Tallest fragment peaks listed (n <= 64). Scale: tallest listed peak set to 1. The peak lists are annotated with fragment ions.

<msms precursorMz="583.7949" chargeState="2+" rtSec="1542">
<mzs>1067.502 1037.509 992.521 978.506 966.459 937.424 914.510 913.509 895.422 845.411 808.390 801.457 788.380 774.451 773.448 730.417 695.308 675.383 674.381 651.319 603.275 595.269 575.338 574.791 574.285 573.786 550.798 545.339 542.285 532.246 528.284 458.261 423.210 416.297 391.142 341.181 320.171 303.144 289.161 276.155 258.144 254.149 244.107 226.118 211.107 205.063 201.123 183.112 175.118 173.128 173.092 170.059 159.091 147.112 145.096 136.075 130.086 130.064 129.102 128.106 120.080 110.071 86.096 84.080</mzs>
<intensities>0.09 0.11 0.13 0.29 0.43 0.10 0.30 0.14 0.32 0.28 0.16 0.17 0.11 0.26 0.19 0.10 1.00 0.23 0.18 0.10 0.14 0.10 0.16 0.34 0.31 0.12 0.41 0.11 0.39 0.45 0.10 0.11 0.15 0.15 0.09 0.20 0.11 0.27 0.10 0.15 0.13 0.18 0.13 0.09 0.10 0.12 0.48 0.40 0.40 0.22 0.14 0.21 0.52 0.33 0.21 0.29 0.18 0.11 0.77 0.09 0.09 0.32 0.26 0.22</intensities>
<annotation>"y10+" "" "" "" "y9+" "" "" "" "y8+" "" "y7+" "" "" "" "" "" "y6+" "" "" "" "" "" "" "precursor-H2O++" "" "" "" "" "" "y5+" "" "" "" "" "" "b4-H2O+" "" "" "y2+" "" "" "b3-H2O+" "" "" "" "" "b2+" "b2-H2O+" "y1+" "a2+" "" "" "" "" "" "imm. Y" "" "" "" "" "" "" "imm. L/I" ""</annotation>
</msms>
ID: VTASIYGGENR - very high
Modified residues: none; Calculated monoisotopic mass: 1165.5728 Da; Precursor mass error: +2.1 ppm; Intensity explained: 36%; Cleavages seen: 8 of 10; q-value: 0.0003; Organism: Prevotella intermedia; Precursor neutral mass: 1165.575 Da; Order not shown by the fragments: G7-E9
Looks chimeric with: WGM(ox)VEELRK, 2+, precursor 582.30. Ions: y1+ (147.112) | b2+ (244.107) | b3+ (391.142) | y3+ (416.297) | y4+ (545.339) | y5+ (674.381) | y6+ (773.448)

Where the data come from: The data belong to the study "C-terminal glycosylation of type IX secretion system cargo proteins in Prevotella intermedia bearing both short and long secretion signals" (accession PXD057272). Species: Prevotella intermedia ATCC 25611 = DSM 20706. Recorded for this sample: strain: ATCC 25611; medium: brain-heart infusion and tryptic soy broth with hemin, vitamin K and cysteine; time: 24 h growth. The digesting enzyme was trypsin. Source instrument: Orbitrap Fusion Lumos.